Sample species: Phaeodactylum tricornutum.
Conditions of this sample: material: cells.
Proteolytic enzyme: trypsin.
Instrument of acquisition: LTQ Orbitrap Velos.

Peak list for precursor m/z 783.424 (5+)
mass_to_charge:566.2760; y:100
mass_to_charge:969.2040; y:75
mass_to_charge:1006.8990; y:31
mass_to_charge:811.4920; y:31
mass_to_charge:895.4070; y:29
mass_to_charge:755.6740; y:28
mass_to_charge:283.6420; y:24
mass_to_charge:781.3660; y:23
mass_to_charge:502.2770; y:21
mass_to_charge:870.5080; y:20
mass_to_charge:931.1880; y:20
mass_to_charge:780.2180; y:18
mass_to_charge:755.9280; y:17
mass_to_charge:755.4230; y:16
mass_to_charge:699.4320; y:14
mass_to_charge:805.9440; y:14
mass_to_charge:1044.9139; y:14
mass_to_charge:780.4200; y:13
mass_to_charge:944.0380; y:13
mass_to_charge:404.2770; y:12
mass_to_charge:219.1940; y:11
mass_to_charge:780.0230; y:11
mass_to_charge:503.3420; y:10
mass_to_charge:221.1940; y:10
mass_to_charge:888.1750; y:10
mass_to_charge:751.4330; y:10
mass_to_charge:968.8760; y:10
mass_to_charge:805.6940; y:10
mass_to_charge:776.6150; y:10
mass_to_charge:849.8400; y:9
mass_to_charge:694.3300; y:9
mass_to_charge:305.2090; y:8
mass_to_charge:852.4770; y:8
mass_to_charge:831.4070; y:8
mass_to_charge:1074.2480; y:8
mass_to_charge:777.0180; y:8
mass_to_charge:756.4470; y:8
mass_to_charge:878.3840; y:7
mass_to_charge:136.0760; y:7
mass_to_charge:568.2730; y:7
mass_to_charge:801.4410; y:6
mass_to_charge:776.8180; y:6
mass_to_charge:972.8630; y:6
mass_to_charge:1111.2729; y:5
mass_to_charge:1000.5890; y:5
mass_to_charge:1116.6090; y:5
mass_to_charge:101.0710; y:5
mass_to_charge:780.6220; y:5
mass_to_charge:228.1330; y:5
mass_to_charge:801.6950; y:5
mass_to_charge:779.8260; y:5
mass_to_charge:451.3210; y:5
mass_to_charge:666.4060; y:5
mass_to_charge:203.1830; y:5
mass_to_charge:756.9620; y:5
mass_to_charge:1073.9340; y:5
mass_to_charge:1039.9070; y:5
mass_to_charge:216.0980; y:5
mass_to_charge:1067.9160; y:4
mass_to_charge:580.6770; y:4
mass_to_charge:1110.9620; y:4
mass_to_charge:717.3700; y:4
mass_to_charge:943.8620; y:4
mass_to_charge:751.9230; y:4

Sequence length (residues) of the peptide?
26 residues long.

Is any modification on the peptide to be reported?
Yes, the following: an iTRAQ 8-plex tag on the N-terminus, an iTRAQ 8-plex tag on K7, an iTRAQ 8-plex tag on K14 and oxidation on M25.

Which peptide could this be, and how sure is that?
(+304.21)-VVYEGLK(+304.21)GGLDFLK(+304.21)DDENINSQPFM(+15.99)R
Assignment confidence: 99%
Alternative assignments: none

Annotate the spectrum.
566.28 y4 | 283.64 y4^2 | 694.33 y5 | 781.37 y6 | 895.41 y7 | 404.28 b1 | 503.34 b2 | 666.41 b3 | 852.48 b5 | 699.43 b7^2 | 756.45 b9^2 | 870.51 b11^2 | 944.04 b12^2 | 1000.59 b13^2 | 811.49 b14^3 | 849.84 b15^3 | 888.18 b16^3 | 931.19 b17^3 | 969.20 b18^3 | 1006.90 b19^3 | 1044.91 b20^3 | 1073.93 b21^3 | 1116.61 b22^3 | 502.28 y4-CH4SO | 717.37 y6-CH4SO | 831.41 y7-CH4SO | 878.38 y7-NH3 | 779.83 prec-H2O^5 | 780.02 prec-NH3^5 | 216.10 internal SQ | 228.13 internal NI | 101.07 imm Q | 136.08 imm Y | 305.21 intact tag | 780.22 prec-NH3^5+i | 780.42 prec-NH3^5+2i | 780.62 prec-NH3^5+3i